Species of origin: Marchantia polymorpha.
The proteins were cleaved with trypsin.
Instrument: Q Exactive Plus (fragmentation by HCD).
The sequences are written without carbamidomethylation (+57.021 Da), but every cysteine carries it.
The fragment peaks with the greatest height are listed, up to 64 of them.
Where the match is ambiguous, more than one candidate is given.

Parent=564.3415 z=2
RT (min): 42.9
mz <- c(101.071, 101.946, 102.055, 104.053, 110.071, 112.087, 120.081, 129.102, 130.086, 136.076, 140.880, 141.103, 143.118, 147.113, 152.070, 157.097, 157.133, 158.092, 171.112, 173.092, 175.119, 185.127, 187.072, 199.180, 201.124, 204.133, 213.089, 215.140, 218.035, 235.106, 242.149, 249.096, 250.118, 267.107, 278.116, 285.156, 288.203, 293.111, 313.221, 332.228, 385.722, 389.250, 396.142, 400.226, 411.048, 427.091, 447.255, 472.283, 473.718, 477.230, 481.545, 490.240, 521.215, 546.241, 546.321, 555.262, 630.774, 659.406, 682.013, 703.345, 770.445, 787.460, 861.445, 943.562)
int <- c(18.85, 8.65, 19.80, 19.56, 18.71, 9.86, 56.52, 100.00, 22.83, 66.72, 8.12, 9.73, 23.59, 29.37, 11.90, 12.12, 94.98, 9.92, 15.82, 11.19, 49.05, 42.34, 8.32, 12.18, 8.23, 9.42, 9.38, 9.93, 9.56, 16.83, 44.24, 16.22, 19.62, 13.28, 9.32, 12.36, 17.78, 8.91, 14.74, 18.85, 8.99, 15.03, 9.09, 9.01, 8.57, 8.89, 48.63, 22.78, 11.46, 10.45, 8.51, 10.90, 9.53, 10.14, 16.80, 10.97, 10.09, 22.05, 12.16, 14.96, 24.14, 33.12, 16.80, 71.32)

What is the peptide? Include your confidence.
AIGVQLVN(+0.98)GKK
How sure: 0.99

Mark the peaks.
101.071 imm(Q) | 129.102 y1-H2O | 130.086 y1-NH3 | 147.113 y1 | 157.133 a2 | 185.127 b2 | 242.149 b3 | 285.156 internal-GVQ | 332.228 y3 | 385.722 y7-NH3++ | 447.255 y4 | 472.283 y9++ | 546.321 y5 | 659.406 y6 | 770.445 y7-NH3 | 787.460 y7 | 943.562 y9

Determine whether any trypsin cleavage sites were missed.
The sequence shows 1: after K10.

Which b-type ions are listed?
b2 and b3.

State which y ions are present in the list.
y1, y3, y4, y5, y6, y7 and y9.

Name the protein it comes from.
prolycopene isomerase (Mp_5g24430, A0AAF6BLT6), residues 356 to 366.